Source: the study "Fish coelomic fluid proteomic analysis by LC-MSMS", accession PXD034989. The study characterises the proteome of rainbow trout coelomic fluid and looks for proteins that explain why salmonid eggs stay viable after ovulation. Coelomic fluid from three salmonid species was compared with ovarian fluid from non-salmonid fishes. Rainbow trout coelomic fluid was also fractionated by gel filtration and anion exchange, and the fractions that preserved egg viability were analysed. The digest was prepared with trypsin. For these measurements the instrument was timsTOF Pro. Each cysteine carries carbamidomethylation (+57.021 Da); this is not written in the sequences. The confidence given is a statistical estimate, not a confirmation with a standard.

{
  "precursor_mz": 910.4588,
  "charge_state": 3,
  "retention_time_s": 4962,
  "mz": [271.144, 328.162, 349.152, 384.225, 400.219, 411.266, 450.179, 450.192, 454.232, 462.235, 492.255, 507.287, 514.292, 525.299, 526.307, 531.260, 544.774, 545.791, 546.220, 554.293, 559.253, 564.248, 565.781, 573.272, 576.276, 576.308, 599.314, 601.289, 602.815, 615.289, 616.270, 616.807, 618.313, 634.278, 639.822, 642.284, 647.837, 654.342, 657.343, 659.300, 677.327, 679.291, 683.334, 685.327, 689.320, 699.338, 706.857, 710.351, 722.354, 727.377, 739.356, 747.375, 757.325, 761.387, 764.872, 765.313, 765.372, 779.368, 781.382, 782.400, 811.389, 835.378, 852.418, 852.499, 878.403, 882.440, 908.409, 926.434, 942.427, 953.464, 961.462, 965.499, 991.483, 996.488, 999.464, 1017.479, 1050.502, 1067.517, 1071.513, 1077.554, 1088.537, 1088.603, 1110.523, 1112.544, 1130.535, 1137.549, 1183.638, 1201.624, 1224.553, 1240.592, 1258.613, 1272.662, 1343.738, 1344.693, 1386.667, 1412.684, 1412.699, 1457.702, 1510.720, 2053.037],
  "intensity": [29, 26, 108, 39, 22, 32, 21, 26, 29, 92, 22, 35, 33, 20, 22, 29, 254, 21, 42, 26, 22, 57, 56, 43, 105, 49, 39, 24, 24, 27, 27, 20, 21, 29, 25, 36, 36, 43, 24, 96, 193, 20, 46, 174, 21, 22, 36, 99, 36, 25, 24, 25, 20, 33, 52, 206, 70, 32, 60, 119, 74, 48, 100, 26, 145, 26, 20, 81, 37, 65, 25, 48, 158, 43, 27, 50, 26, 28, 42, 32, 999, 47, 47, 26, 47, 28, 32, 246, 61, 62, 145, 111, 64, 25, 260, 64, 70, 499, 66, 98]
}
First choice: YNALNTPNELQQAALPLLSNEQCK
Match probability: 75%
Runners-up: YNAINTPNELQQAALPLLSNEQCK (25%)
These differ only by I and L, which have the same mass.
Observed mass: 2728.355 Da
Ions assigned (top candidate): 564.248 = y4; 765.313 = y6; 878.403 = y7; 991.483 = y8; 1088.537 = y9; 544.774 = y9++; 1201.624 = y10; 1272.662 = y11; 2053.037 = y18; 1077.554 = y19++; 349.152 = b3; 462.235 = b4; 576.276 = b5; 677.327 = b6; 1017.479 = b9; 1130.535 = b10; 1258.613 = b11; 1386.667 = b12; 1457.702 = b13; 1071.513 = y9-NH3; 727.377 = y13-H2O++; 559.253 = b5-NH3; 999.464 = b9-H2O; 1112.544 = b10-H2O; 1240.592 = b11-H2O; 1510.720 = b14-H2O; 328.162 = int. QQA; 384.225 = int. QAAL; 400.219 = int. ALNT; 454.232 = int. PNEL; 654.342 = int. PLLSNE; 710.351 = int. PNELQQ